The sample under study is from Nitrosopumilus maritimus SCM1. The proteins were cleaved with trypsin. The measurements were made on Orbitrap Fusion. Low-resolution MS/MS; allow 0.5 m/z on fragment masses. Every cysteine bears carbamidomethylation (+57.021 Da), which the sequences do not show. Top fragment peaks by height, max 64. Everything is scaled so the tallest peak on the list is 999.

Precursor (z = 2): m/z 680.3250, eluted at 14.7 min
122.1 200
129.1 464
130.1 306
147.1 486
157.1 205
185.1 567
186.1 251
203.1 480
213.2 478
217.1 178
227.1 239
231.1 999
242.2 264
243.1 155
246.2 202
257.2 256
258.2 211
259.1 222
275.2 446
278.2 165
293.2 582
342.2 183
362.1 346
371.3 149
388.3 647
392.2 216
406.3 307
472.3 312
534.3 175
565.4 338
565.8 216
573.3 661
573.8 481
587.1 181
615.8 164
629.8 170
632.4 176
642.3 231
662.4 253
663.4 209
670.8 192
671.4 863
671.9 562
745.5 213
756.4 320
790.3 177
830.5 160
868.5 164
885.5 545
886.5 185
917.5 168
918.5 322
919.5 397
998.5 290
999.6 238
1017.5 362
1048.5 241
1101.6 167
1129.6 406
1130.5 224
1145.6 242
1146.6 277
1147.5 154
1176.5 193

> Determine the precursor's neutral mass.
The m/z less the proton mass (1.00728), all multiplied by 2, is 1358.635 Da.

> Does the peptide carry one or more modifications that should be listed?
No, none to report.

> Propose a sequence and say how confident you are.
TEMIENHLNMK (very strong)

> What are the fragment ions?
y1 (147.1) | y2 (278.2) | y3 (392.2) | y5 (642.3) | y6 (756.4) | y7 (885.5) | y8 (998.5) | y9 (1129.6) | y9++ (565.4) | y10++ (629.8) | b2 (231.1) | b3 (362.1) | y1-H2O (129.1) | b2-H2O (213.2) | a2 (203.1) | p-H2O++ (671.4) | y7 isotope (886.5) | y9 isotope (1130.5)

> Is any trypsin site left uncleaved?
Zero.

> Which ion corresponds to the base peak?
Peak m/z 231.1 -> b2: the first 2 residues (TE), charge 1+.

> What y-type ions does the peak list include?
y1, y2, y3, y5, y6, y7, y8, y9 and y10.

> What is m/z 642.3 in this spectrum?
For m/z 642.3, the assignment is y5: the last 5 residues (HLNMK), charge 1+.